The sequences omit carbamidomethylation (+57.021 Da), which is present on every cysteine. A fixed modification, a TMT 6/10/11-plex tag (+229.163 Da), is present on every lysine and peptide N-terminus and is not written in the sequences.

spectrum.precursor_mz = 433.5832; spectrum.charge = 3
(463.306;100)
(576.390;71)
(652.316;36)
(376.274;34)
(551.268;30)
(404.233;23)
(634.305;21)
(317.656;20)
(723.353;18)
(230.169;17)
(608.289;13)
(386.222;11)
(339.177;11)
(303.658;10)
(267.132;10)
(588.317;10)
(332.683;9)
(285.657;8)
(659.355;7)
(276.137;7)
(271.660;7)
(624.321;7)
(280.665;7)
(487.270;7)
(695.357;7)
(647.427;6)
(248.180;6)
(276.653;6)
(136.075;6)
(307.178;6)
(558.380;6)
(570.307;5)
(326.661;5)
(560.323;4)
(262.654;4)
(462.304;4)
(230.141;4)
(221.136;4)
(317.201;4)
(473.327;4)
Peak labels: 230.169: intact tag; 317.201: b1; 376.274: y1; 386.222: b2-H2O; 404.233: b2; 463.306: y2; 487.270: b3-CH4SO; 551.268: b3; 558.380: y3-H2O; 576.390: y3; 588.317: b4-CH4SO; 624.321: a4; 634.305: b4-H2O; 647.427: y4; 652.316: b4; 659.355: b5-CH4SO; 695.357: a5; 723.353: b5
Peptide candidates: {"SSM[Oxidation]TALSK": 0.99}
Error: -3.0 ppm | Intensity explained: 72% | Bonds covered: 7 of 7 | Protein match: Elongation factor 2 (CTHT_0033570, G0S5T7) | Protein positions: 573-580 | Order not fixed by the main ion series: none

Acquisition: The biological source of the sample is Thermochaetoides thermophila. The sample: strain: CGMCC 3.17990; material: mycelium; medium: CCM medium; time: 3 days growth; temperature: 30, 50 and 55 °C mixed in one TMT set; fraction: 12. Cleavage enzyme: trypsin. Fragmentation: HCD; instrument: Q Exactive Plus.